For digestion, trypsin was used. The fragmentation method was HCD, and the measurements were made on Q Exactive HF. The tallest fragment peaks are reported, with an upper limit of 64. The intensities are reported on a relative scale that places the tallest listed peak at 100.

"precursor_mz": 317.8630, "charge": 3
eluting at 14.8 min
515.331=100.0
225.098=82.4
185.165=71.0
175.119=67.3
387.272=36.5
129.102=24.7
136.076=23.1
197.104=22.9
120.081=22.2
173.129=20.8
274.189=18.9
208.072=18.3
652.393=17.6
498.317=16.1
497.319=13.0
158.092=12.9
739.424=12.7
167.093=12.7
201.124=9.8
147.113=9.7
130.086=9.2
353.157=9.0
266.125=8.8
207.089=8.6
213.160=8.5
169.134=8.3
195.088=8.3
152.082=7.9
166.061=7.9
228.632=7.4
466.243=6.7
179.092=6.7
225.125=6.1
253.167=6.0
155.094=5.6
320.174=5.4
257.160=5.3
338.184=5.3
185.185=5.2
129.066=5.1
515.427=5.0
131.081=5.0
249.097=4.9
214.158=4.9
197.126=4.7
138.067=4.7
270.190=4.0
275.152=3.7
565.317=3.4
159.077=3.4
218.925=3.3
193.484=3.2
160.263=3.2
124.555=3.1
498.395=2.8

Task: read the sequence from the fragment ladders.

The precursor has m/z 317.8630 and charge 3+, which gives a neutral mass of 950.567 Da.

With water plus a proton (19.018) as the starting point, the y ladder from the C-terminus reads:
y1 175.119: +156.101 = R
y2 274.189: +99.070 = V
y3 387.272: +113.083 = L/I
y4 515.331: +128.059 = Q
y5 652.393: +137.062 = H
y6 739.424: +87.031 = S
Mass difference, last y ion to MH+: 212.15 = perhaps L/I + V (order unknown)

We read the b series from the N-terminus, starting from a proton (1.007):
b2 213.160: +212.153 = perhaps L/I + V (order unknown)
b(n) 565.317: +352.157 = an unread stretch
Subtract the last b ion from the whole peptide (MH+, less water): 368.25 = an unread stretch

That gives (212.153 Da)SHQLVR; these steps do not settle the rest. Leu and Ile weigh the same, so both are written L.

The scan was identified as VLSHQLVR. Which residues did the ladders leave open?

- VL: calculated 212.152, observed 212.153
Calculated mass 950.566 Da; observed 950.567 Da.

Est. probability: 99%
Interpreted peaks: y1 175.12 | y2 274.19 | y3 387.27 | y4 515.33 | y5 652.39 | y6 739.42 | b2 213.16 | b5 565.32 | y1-NH3 158.09 | y2-NH3 257.16 | y4-H2O 497.32 | a2 185.17 | internal LS-CO 173.13 | internal SH-CO 197.10 | internal LS 201.12 | internal SH-H2O 207.09 | internal SH 225.10 | internal HQ 266.13 | internal LSH-H2O 320.17 | internal LSH 338.18 | internal SHQ 353.16 | internal LSHQ 466.24